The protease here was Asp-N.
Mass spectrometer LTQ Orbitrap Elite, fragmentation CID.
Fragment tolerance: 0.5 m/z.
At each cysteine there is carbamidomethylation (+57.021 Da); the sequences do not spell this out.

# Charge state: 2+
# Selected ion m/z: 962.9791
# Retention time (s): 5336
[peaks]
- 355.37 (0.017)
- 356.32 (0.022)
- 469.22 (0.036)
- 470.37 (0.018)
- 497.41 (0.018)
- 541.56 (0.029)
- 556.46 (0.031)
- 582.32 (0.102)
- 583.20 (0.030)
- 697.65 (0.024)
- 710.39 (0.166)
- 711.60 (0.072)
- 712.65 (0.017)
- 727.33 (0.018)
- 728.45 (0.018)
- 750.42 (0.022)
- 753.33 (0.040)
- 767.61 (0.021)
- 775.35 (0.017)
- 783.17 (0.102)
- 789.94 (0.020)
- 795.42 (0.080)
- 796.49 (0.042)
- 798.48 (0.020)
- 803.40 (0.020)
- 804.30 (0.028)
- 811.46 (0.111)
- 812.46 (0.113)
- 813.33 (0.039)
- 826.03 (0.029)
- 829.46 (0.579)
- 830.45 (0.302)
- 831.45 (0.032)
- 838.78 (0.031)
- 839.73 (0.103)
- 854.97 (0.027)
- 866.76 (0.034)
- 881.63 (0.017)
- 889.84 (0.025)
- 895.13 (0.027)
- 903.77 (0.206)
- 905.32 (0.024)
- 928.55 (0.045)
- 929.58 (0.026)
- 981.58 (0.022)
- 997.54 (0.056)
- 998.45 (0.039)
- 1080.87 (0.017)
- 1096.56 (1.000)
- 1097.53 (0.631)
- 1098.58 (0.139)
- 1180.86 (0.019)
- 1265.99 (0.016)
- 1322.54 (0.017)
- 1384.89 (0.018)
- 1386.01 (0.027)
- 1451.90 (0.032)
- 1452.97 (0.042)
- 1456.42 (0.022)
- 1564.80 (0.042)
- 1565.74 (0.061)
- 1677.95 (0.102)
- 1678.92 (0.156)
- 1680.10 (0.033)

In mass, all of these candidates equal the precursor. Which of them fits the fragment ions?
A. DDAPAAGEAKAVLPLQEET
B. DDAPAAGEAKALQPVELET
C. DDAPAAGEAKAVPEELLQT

It's C: DDAPAAGEAKAVPEELLQT.

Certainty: 0.99
Peak identities: 710.39 (b8-NH3) | 727.33 (b8) | 783.17 (b16++) | 798.48 (b9) | 811.46 (y7-H2O) | 812.46 (y7-NH3 or y16++) | 829.46 (y7) | 830.45 (y7 13C) | 903.77 (b18++) | 928.55 (y8) | 929.58 (y8 13C) | 981.58 (y9-H2O) | 997.54 (b11) | 998.45 (b11 13C) | 1096.56 (b12) | 1097.53 (b12 13C) | 1451.90 (b15) | 1564.80 (b16) | 1677.95 (b17 or y17-NH3)